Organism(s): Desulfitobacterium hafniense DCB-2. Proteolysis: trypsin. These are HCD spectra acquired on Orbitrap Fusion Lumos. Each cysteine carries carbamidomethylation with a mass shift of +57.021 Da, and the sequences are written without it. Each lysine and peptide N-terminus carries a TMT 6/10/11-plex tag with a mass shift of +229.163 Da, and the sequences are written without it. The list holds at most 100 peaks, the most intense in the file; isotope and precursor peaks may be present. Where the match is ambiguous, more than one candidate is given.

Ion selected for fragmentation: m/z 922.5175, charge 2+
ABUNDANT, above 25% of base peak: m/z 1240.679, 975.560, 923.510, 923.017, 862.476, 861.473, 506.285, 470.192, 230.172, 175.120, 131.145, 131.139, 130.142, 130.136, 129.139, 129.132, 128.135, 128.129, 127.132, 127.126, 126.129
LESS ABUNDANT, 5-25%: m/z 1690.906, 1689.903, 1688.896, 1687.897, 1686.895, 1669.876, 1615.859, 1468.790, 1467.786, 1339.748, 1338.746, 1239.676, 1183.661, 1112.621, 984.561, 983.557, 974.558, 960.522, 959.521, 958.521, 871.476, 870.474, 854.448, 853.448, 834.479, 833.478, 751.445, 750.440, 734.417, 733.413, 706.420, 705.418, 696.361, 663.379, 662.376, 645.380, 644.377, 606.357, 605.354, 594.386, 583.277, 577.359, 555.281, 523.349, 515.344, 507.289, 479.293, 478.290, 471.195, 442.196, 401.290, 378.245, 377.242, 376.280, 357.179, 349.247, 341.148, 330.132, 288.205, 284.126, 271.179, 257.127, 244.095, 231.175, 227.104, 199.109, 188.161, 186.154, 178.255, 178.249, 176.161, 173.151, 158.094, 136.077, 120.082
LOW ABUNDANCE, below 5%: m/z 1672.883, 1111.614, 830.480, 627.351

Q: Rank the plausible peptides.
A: FEVGAQIPENELLR
Estimated confidence: 0.99

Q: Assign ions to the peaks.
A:
| m/z | ion |
|---|---|
| 120.082 | imm F |
| 126.129 | reporter ion |
| 127.126 | reporter ion |
| 127.132 | reporter ion |
| 128.129 | reporter ion |
| 128.135 | reporter ion |
| 129.132 | reporter ion |
| 129.139 | reporter ion |
| 130.136 | reporter ion |
| 130.142 | reporter ion |
| 131.139 | reporter ion |
| 131.145 | reporter ion |
| 158.094 | y1-17 |
| 175.120 | y1 |
| 199.109 | internal PE-28 |
| 227.104 | internal PE |
| 230.172 | tag ion |
| 231.175 | tag ion M+1 |
| 244.095 | internal EN |
| 257.127 | internal GAQ |
| 271.179 | y2-17 |
| 288.205 | y2 |
| 341.148 | internal PEN |
| 349.247 | a1 |
| 357.179 | internal NEL |
| 377.242 | b1 |
| 378.245 | b1 M+1 |
| 401.290 | y3 |
| 470.192 | internal PENE |
| 471.195 | internal PENE M+1 |
| 478.290 | a2 |
| 479.293 | a2 M+1 |
| 506.285 | b2 |
| 507.289 | b2 M+1 |
| 577.359 | a3 |
| 583.277 | internal PENEL |
| 605.354 | b3 |
| 606.357 | b3 M+1 |
| 627.351 | y5-17 |
| 644.377 | y5 |
| 645.380 | y5 M+1 |
| 662.376 | b4 |
| 663.379 | b4 M+1 |
| 696.361 | internal PENELL |
| 705.418 | a5 |
| 706.420 | a5 M+1 |
| 733.413 | b5 |
| 734.417 | b5 M+1 |
| 833.478 | a6 |
| 834.479 | a6 M+1 |
| 853.448 | y7-17 |
| 854.448 | y7-17 M+1 |
| 861.473 | b6 |
| 862.476 | b6 M+1 |
| 870.474 | y7 |
| 871.476 | y7 M+1 |
| 974.558 | b7 |
| 983.557 | y8 |
| 984.561 | y8 M+1 |
| 1111.614 | y9 |
| 1112.621 | y9 M+1 |
| 1239.676 | y11 |
| 1338.746 | y12 |
| 1467.786 | y13 |

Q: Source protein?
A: Transport permease protein (Dhaf_4466, B8FVR7), residues 152 to 165.